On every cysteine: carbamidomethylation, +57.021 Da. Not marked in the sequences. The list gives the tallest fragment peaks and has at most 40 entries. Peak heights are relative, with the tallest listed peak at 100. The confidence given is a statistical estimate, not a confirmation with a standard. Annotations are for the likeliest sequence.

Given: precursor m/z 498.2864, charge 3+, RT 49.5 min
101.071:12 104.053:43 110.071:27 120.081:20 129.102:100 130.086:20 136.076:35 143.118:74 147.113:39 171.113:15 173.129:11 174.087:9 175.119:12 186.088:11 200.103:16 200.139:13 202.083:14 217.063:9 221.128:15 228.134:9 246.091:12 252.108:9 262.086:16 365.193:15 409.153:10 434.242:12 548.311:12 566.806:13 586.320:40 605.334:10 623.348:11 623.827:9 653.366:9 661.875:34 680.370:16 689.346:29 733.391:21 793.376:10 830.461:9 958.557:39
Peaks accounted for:
m/z 147.113: y1
m/z 958.557: y9
m/z 548.311: y10^2
m/z 605.334: y11^2
m/z 661.875: y12^2
m/z 171.113: b2
m/z 129.102: y1-H2O
m/z 130.086: y1-NH3
m/z 653.366: y12-NH3^2
m/z 143.118: a2
m/z 365.193: internal LNH
m/z 110.071: H immonium
Top hit: GLLNHPLTDSGLKK - 90%
Mods: none
Formula: C66H113N19O20
Calculated mass: 1491.8409 Da
Precursor mass error: -2.4 ppm

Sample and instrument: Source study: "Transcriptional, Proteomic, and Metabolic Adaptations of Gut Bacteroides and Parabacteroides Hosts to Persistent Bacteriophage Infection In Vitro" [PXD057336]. The peptides come from proteins digested with trypsin. Run on Orbitrap Exploris 480, fragmented with HCD.